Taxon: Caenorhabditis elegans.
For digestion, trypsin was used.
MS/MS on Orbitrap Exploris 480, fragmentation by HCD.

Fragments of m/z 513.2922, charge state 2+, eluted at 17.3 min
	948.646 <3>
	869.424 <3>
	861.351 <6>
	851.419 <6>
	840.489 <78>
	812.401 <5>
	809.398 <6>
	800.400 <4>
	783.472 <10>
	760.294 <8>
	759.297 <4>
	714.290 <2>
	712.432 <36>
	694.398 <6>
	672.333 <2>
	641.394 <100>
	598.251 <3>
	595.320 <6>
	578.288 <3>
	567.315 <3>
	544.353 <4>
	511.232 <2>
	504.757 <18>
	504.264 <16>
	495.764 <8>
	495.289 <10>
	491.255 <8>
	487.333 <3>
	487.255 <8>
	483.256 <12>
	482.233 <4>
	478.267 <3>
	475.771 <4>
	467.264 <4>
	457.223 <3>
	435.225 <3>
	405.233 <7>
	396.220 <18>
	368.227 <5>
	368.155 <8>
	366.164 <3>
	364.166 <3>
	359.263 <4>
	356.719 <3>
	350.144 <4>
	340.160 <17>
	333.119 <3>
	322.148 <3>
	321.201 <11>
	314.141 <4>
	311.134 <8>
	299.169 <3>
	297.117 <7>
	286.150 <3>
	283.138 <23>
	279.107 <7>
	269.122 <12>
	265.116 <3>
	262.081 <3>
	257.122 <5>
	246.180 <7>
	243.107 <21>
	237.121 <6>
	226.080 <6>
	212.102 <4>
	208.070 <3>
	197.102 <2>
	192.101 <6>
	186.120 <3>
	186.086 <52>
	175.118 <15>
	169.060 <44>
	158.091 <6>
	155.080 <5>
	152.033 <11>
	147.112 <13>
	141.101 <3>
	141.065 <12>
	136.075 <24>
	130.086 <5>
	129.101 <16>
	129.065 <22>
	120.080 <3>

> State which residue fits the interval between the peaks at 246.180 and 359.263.
They sit 113.083 apart, and that matches leucine or isoleucine (L/I) (residue mass 113.084).

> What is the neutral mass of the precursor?
The neutral mass is 1024.570 Da, from (m/z − 1.00728) × 2.

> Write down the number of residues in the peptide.
11 amino acid residues.

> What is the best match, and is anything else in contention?
GQGAAPGQIVK - 0.99

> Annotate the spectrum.
129.07 GA internal, 129.10 y1-H2O, 130.09 y1-NH3, 147.11 y1, 155.08 PG internal, 158.09 a2, 169.06 b2-NH3, 186.09 b2, 226.08 b3-NH3, 243.11 b3, 246.18 y2, 257.12 QGA internal, 283.14 PGQ internal, 286.15 a4, 297.12 b4-NH3, 299.17 GQI internal, 314.14 b4, 321.20 y6^2, 356.72 y7^2, 359.26 y3, 368.16 b5-NH3, 396.22 PGQI internal, 482.23 b6, 495.29 PGQIV internal, 641.39 y6, 712.43 y7, 783.47 y8, 840.49 y9

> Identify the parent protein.
CCR4-NOT transcription complex subunit 9 (ntl-9, Q18224), residues 264 to 274.